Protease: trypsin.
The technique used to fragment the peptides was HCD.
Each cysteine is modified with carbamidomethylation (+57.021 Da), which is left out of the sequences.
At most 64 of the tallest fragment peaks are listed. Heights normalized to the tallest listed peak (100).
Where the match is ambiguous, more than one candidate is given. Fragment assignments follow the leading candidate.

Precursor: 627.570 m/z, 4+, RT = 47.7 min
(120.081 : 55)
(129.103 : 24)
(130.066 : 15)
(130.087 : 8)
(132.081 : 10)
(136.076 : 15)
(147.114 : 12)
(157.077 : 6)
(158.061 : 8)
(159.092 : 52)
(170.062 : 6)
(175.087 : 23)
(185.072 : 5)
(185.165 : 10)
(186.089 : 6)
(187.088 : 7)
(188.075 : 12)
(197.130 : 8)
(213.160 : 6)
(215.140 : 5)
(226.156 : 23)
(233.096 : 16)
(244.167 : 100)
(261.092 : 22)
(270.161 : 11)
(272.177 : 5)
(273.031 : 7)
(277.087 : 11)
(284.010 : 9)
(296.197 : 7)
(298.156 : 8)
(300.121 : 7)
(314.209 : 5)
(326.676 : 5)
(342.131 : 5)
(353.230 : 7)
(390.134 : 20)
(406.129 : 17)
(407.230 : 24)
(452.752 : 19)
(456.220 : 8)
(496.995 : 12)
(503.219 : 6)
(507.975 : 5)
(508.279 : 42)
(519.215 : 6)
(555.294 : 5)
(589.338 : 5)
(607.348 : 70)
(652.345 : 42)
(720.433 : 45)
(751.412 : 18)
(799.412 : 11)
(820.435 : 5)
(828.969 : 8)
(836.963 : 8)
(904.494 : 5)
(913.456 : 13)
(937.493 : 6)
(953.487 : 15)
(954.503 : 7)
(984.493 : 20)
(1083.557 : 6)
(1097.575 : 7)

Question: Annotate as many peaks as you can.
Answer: 147.11 -> y1, 244.17 -> y2, 407.23 -> y3, 508.28 -> y4, 607.35 -> y5, 720.43 -> y6, 828.97 -> y14^2+, 277.09 -> b2, 406.13 -> b3, 519.22 -> b4, 129.10 -> y1-H2O, 130.09 -> y1-NH3, 226.16 -> y2-H2O, 589.34 -> y5-H2O, 342.13 -> b3-CH4SO, 185.17 -> internal-IV-CO, 186.09 -> internal-AN, 197.13 -> internal-PV, 213.16 -> internal-IV, 296.20 -> internal-IVT-H2O, 300.12 -> internal-PSD, 314.21 -> internal-IVT, 353.23 -> internal-PVR, 456.22 -> internal-RPSD, 652.35 -> internal-PVRPSD, 120.08 -> Imm-F, 136.08 -> Imm-Y, 159.09 -> Imm-W

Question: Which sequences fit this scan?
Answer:
1. M(ox)EEIANFPVRPSDVWIVTYPK	fairly high, 90%

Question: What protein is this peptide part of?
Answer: Sulfotransferase 4A1 (SULT4A1, Q9BR01), residues 35 to 55.